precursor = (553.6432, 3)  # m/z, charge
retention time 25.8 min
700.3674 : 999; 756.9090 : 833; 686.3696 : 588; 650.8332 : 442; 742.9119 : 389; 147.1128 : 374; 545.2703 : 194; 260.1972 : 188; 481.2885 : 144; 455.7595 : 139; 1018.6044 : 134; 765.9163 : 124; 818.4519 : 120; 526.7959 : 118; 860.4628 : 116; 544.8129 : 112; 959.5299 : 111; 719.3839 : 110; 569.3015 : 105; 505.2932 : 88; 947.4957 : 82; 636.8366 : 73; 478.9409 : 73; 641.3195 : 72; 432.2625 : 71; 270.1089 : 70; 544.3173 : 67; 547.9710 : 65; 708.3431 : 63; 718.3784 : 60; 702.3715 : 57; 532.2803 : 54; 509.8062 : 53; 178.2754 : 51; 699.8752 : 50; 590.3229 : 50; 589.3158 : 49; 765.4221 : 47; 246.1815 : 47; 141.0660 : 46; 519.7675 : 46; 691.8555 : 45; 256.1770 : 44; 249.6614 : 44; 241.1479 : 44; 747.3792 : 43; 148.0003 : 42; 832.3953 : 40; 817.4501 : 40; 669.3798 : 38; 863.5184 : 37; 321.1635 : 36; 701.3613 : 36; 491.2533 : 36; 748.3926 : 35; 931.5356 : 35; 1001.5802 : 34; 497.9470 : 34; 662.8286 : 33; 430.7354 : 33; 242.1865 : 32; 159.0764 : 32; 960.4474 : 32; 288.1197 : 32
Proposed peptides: {"RVPQC[Carbamidomethyl]PSGRVYVLK": 0.99}
PTMs: carbamidomethylation on C5; Calculated monoisotopic mass: 1657.9086 Da; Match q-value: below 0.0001; Order not shown by the fragments: R1-V2, P3-Q4, P6-R9
Labelled peaks:
700.3674 : 999 "b12^2"; 756.9090 : 833 "b13^2"; 686.3696 : 588 "?"; 650.8332 : 442 "b11^2"; 742.9119 : 389 "y13-H2O^2"; 147.1128 : 374 "y1"; 545.2703 : 194 "?"; 260.1972 : 188 "y2"; 481.2885 : 144 "b4"; 455.7595 : 139 "?"; 1018.6044 : 134 "y9"; 765.9163 : 124 "?"; 818.4519 : 120 "?"; 526.7959 : 118 "?"; 860.4628 : 116 "?"; 544.8129 : 112 "?"; 959.5299 : 111 "?"; 719.3839 : 110 "?"; 569.3015 : 105 "b10^2"; 505.2932 : 88 "?"; 947.4957 : 82 "?"; 636.8366 : 73 "?"; 478.9409 : 73 "?"; 641.3195 : 72 "b5"; 432.2625 : 71 "?"; 270.1089 : 70 "?"; 544.3173 : 67 "?"; 547.9710 : 65 "precursor-NH3^3"; 708.3431 : 63 "?"; 718.3784 : 60 "?"; 702.3715 : 57 "y12^2"; 532.2803 : 54 "?"; 509.8062 : 53 "y9^2"; 178.2754 : 51 "?"; 699.8752 : 50 "?"; 590.3229 : 50 "?"; 589.3158 : 49 "?"; 765.4221 : 47 "?"; 246.1815 : 47 "?"; 141.0660 : 46 "?"; 519.7675 : 46 "b9^2"; 691.8555 : 45 "b12-NH3^2"; 256.1770 : 44 "b2"; 249.6614 : 44 "?"; 241.1479 : 44 "b4^2"; 747.3792 : 43 "?"; 148.0003 : 42 "?"; 832.3953 : 40 "?"; 817.4501 : 40 "?"; 669.3798 : 38 "?"; 863.5184 : 37 "?"; 321.1635 : 36 "b5^2"; 701.3613 : 36 "?"; 491.2533 : 36 "?"; 748.3926 : 35 "b13-NH3^2"; 931.5356 : 35 "?"; 1001.5802 : 34 "y9-NH3"; 497.9470 : 34 "?"; 662.8286 : 33 "?"; 430.7354 : 33 "?"; 242.1865 : 32 "y2-H2O"; 159.0764 : 32 "?"; 960.4474 : 32 "?"; 288.1197 : 32 "?"

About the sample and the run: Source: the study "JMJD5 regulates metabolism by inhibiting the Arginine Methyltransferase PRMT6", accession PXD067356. The study covers Homo sapiens and Mus musculus. Recorded for this sample: genotype: JMJD5 catalytically dead mutant. Proteins were digested with trypsin. MS2 spectra: HCD, acquired on Orbitrap Fusion Lumos.